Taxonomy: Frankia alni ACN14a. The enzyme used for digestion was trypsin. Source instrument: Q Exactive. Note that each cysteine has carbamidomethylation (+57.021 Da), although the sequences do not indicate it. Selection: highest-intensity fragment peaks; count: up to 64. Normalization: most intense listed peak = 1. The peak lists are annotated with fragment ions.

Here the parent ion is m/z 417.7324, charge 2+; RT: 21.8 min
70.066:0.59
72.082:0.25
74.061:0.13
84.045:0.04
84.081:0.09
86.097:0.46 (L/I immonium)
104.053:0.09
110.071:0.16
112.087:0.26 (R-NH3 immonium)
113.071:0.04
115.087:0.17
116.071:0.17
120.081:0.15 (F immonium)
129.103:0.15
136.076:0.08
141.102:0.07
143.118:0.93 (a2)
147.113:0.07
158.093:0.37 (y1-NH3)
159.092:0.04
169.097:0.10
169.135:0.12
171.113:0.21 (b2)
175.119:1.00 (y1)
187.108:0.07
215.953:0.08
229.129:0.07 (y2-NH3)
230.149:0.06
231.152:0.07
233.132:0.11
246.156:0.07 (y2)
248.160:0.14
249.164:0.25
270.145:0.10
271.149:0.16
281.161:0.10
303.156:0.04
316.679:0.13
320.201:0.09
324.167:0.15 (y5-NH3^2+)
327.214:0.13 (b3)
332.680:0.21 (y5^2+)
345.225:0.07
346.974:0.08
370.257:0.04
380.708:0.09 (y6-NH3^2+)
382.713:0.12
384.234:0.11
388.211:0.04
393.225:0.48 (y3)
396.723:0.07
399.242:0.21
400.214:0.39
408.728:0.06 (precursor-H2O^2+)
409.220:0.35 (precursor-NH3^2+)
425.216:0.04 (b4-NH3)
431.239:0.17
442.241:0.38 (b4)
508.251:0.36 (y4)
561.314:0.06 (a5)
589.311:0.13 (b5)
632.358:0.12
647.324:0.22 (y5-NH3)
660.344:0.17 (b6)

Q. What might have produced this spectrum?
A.
- GLRDFAR	99%

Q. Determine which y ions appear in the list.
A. y1, y2, y3, y4 and y5.